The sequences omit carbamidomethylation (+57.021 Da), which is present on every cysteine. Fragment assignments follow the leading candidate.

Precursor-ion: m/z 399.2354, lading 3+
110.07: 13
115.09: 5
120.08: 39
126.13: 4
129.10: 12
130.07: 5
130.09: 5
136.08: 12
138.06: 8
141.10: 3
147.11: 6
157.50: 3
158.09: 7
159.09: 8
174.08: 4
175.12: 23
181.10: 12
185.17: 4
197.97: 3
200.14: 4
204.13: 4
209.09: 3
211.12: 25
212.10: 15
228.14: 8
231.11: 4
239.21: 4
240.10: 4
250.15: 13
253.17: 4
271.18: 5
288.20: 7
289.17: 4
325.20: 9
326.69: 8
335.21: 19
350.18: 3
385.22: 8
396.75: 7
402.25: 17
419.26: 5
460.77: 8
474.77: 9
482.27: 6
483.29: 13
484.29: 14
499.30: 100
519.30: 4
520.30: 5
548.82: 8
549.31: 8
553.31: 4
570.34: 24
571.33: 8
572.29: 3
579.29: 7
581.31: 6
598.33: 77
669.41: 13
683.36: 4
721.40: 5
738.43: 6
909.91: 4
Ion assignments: 175.12: y1 +R; 288.20: y2 +L; 402.25: y3 +N; 499.30: y4 +P; 250.15: y4++; 548.82: y9++; 484.29: b4; 598.33: b5 +N; 158.09: y1-NH3; 271.18: y2-NH3; 385.22: y3-NH3; 482.27: y4-NH3; 581.31: b5-NH3; 185.17: a2; 570.34: a5; 212.10: int. PN; 549.31: y9++ 13C
Peptide call: VLRDNVPNLR - 99%
PTMs: none | Molecular formula: C51H90N18O15 | Backbone bonds with an ion: 7 of 9 | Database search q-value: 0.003 | Protein's organism: Homo sapiens | Stretches of unproven order: L2-D4

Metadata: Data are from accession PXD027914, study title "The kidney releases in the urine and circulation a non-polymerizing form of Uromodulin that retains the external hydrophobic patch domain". organism=Homo sapiens. Sample conditions: material: urine; method: Orbitrap Exploris 480, FAIMS 3 compensation voltages, 180 min gradient. Proteins were proteolysed with trypsin. Fragmentation method: HCD.